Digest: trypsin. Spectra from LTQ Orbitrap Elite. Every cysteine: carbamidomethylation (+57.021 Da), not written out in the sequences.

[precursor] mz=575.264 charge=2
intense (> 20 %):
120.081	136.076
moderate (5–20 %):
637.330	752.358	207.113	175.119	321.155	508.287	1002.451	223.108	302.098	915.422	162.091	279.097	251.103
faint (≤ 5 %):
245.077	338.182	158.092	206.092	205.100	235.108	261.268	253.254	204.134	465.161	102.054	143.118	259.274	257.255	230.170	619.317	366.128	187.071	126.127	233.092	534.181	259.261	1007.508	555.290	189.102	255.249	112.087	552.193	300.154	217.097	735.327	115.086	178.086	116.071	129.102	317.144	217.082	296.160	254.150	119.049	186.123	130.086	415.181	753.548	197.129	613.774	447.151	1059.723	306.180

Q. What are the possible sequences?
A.
* FSYDEGIYR (confidence 99%)

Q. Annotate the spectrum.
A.
102.05,imm(E)
112.09,imm(R-17)
120.08,imm(F)
136.08,imm(Y)
158.09,y1-17
175.12,y1
187.07,EG internal
207.11,a2
217.08,DE-28 internal
217.10,b2-18
223.11,SY-28 internal
233.09,SY-18 internal
235.11,b2
245.08,DE internal
251.10,SY internal
279.10,YD internal
300.15,EGI internal
302.10,DEG internal
321.16,y2-17
338.18,y2
366.13,SYD internal
415.18,DEGI internal
465.16,YDEG internal
508.29,y4
619.32,y5-18
637.33,y5
735.33,y6-17
752.36,y6
915.42,y7
1002.45,y8

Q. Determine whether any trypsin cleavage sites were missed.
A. None present.

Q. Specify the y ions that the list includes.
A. y1, y2, y4, y5, y6, y7 and y8.

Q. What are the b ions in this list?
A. b2.